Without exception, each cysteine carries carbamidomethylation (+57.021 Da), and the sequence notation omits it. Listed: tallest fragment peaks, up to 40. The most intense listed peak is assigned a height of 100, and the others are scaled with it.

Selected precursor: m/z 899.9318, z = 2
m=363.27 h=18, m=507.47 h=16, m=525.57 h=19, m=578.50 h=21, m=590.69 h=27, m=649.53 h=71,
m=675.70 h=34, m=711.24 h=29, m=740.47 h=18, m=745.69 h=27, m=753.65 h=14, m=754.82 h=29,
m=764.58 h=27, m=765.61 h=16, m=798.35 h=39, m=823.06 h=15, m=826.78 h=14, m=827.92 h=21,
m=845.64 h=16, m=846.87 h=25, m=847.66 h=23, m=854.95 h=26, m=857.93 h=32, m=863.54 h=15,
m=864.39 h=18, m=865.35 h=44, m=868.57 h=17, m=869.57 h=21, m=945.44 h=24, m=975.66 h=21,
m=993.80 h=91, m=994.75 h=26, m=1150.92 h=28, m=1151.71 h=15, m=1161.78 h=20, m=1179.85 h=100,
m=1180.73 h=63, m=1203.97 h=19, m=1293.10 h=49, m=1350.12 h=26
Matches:
1. FGSSAGLWTKDAAGSSEK [near certain]
Calculated monoisotopic mass: 1797.8533 Da; Mass error: -2.4 ppm; Bonds covered: 11 of 17; Measured neutral mass: 1797.849 Da
What each peak is:
y11 1179.85
y10 993.80
y7 649.53
y11 13C 1180.73
y12 1293.10
y16++ 798.35
y13++ or b14++ 675.70
y14++ 711.24
y15++ 754.82
b11 1150.92
y8 764.58
y11++ 590.69
y13 or b14 1350.12
y10 13C 994.75
y6 578.50
y11-H2O 1161.78
b12-H2O 1203.97
y3 363.27
y5 or b6 507.47
y8 13C 765.61
y17++ 826.78

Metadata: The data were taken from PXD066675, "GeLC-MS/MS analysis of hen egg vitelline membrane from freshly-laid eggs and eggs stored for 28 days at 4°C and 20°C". The sample was taken from Gallus gallus. Conditions of this sample: strain: Lohmann Tradition laying hens; material: egg vitelline membrane; time: 28 days storage; treatment: storage at 4 °C. Peptides were generated by digestion with trypsin. The experiment used LTQ Orbitrap Velos as its mass spectrometer. Fragment m/z values are accurate only to about 0.5.